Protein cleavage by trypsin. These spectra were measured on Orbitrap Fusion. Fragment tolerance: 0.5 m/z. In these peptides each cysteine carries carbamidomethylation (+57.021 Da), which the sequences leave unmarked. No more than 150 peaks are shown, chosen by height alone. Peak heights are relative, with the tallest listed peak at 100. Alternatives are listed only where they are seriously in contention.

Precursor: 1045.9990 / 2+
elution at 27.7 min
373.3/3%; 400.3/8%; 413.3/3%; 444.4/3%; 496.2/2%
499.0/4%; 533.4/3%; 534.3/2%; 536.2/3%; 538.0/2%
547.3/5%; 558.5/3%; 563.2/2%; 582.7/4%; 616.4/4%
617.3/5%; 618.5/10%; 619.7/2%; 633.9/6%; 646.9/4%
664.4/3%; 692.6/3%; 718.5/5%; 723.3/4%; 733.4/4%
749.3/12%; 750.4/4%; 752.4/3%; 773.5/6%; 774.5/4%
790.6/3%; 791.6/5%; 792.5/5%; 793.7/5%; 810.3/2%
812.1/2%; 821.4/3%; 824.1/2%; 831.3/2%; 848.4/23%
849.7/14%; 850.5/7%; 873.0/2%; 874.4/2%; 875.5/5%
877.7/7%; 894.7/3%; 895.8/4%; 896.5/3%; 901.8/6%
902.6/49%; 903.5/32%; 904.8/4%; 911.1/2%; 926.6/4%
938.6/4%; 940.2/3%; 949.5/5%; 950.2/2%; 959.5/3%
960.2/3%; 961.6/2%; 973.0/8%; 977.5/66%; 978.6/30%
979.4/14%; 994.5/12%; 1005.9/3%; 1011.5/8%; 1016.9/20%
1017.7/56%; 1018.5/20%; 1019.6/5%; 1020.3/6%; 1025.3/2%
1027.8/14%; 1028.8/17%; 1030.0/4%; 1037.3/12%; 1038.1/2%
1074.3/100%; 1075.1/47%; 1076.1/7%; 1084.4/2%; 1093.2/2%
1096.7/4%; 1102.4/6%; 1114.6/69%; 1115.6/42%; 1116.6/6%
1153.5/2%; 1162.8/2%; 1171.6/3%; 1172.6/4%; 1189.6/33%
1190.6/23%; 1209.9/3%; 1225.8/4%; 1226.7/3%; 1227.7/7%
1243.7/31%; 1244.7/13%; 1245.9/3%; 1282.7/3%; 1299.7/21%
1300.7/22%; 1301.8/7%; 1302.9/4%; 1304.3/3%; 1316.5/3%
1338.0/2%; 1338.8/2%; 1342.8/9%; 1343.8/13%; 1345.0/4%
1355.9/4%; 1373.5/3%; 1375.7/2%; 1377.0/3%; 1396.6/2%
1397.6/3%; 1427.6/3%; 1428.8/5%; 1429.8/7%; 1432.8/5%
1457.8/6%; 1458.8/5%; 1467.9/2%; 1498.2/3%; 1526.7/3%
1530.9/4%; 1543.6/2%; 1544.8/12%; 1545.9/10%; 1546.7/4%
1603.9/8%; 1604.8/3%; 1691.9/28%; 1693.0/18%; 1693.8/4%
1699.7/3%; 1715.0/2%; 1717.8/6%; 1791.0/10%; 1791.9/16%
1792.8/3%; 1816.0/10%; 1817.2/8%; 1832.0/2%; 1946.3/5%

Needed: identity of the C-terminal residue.
Lysine (K)

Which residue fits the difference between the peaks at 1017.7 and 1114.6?
Observed 96.9, residue mass 97.1, matched to proline (P).

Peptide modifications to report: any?
Negative.

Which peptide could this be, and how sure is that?
  YHVFSDVEPDPSTEIVEK, probability 0.99

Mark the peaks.
400.3 [b3+]; 547.3 [b4+]; 616.4 [b5-H2O+]; 718.5 [y6+]; 749.3 [b6+]; 750.4 [b6+ isotope]; 848.4 [b7+]; 902.6 [y8+]; 903.5 [y8+ isotope]; 949.5 [a8+]; 959.5 [b8-H2O+]; 973.0 [b17++]; 977.5 [b8+]; 978.6 [b8+ isotope]; 1017.7 [y9+]; 1018.5 [y9+ isotope]; 1037.3 [p-H2O++]; 1114.6 [y10+]; 1115.6 [y10+ isotope]; 1171.6 [b10-H2O+]; 1189.6 [b10+]; 1190.6 [b10+ isotope]; 1243.7 [y11+]; 1244.7 [y11+ isotope]; 1342.8 [y12+]; 1457.8 [y13+]; 1458.8 [y13+ isotope]; 1544.8 [y14+]; 1545.9 [y14+ isotope]; 1603.9 [b14+]; 1604.8 [b14+ isotope]; 1691.9 [y15+]; 1693.0 [y15+ isotope]; 1791.0 [y16+]; 1816.0 [b16+]

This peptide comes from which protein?
Butanol dehydrogenase (B2M23_02350, A0AAC9QRL0), residues 62 to 79 (shared; other genes: 2).